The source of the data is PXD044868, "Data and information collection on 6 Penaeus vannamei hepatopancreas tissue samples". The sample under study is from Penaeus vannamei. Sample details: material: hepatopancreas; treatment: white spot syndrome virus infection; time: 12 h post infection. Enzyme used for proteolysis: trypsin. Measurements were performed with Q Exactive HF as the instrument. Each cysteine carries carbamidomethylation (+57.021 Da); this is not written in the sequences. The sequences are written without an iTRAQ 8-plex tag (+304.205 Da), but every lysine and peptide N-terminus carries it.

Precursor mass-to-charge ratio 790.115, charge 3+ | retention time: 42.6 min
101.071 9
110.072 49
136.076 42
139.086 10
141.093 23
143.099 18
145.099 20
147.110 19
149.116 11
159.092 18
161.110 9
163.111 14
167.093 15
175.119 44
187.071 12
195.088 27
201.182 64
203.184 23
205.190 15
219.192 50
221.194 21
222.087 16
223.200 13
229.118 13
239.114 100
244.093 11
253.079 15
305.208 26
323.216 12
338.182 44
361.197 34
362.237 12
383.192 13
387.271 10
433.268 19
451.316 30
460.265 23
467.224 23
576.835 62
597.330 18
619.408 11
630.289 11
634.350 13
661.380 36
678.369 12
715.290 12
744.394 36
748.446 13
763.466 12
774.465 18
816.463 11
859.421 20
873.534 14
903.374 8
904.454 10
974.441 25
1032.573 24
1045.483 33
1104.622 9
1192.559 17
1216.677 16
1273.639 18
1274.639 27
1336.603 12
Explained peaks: 362.237 (b1); 433.268 (b2); 451.316 (y1); 576.835 (y7++); 619.408 (y3); 634.350 (y8++); 661.380 (b4); 748.446 (y4); 774.465 (b5); 873.534 (b6); 1216.677 (b9)
Peptide call: GALDIVVEN[+0.9840]TFREPAK (99%)
Mods: deamidation on N9
Theoretical neutral mass: 2367.3259 Da
Bond coverage: 10 of 15
Organism: Penaeus vannamei
Measured neutral mass: 2367.323 Da
Order not shown by the fragments: L3-D4, V7-E8, T10-R12, P14-A15